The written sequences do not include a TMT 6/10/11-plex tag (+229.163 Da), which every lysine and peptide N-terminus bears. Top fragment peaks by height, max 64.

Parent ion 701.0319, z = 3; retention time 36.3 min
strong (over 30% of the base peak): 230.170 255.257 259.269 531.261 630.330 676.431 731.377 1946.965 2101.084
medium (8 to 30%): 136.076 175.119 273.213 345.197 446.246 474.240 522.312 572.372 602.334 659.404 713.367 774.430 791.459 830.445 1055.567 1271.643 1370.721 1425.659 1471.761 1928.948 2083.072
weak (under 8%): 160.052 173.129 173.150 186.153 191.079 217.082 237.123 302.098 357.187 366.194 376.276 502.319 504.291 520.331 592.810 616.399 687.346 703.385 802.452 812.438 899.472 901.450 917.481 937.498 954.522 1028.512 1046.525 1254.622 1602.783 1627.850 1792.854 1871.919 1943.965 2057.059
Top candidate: DEGVTVSETYDSGKR (confidence 99%)
Chemical formula: C83[13C]8H147N21[15N]2O33 | Explained intensity: 71% | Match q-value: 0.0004 | Taxon: Pisum sativum | Measured neutral mass: 2100.074 Da | Order taken from the database: S12-K14
Peak labels: 136.076 -> imm(Y), 175.119 -> y1, 217.082 -> int SE, 230.170 -> cleaved tag, 345.197 -> b1, 446.246 -> a2, 474.240 -> b2, 502.319 -> int SGK, 531.261 -> b3, 572.372 -> y3-NH3, 592.810 -> y8²⁺, 602.334 -> a4, 630.330 -> b4, 659.404 -> y4-NH3, 676.431 -> y4, 703.385 -> a5, 713.367 -> b5-H2O, 731.377 -> b5, 774.430 -> y5-NH3, 791.459 -> y5, 802.452 -> a6, 812.438 -> b6-H2O, 830.445 -> b6, 899.472 -> b7-H2O, 917.481 -> b7, 937.498 -> y6-NH3, 954.522 -> y6, 1028.512 -> b8-H2O, 1046.525 -> b8, 1055.567 -> y7, 1254.622 -> y9-NH3, 1271.643 -> y9, 1370.721 -> y10, 1425.659 -> b11, 1471.761 -> y11, 1627.850 -> y13, 2101.084 -> precursor

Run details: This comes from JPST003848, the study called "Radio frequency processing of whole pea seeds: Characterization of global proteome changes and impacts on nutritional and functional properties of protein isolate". Sample species: Lathyrus oleraceus subsp. oleraceus. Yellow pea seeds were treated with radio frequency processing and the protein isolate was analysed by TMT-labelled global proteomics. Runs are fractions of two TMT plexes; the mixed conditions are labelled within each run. Conditions of this sample: material: seed protein isolate. The digestion used trypsin. The mass spectrometer used for acquisition was Q Exactive.